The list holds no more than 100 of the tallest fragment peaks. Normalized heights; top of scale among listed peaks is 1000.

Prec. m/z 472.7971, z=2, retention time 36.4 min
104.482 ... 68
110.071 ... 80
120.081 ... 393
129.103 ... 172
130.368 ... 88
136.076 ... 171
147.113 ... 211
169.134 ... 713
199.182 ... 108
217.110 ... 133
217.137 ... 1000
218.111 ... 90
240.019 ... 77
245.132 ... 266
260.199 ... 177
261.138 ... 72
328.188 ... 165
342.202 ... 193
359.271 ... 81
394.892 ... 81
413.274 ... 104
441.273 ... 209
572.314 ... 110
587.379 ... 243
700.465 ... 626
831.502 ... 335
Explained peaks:
y1-H2O: 129.103
y1: 147.113
a2: 217.137
b2: 245.132
y2: 260.199
int IDV: 328.188
int IID: 342.202
y3: 359.271
int IIDV: 441.273
y5: 587.379
y6: 700.465
y7: 831.502
Proposed peptides:
1) IMIIDVIK | 99%
Mods: none; Molecular formula: C44H81N9O11S; Monoisotopic mass: 943.5776 Da; Error: +2.1 ppm; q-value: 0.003; Precursor neutral mass: 943.580 Da

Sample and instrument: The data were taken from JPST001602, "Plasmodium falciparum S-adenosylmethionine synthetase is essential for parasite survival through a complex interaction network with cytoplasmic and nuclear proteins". Sample details: organism: Plasmodium falciparum; strain: NF54; extract: streptavidin pull-down of biotinylated proteins; method: nanoLC-MS/MS Orbitrap Exploris 480 DDA positive mode. Cleavage enzyme: trypsin. Dissociation method: HCD.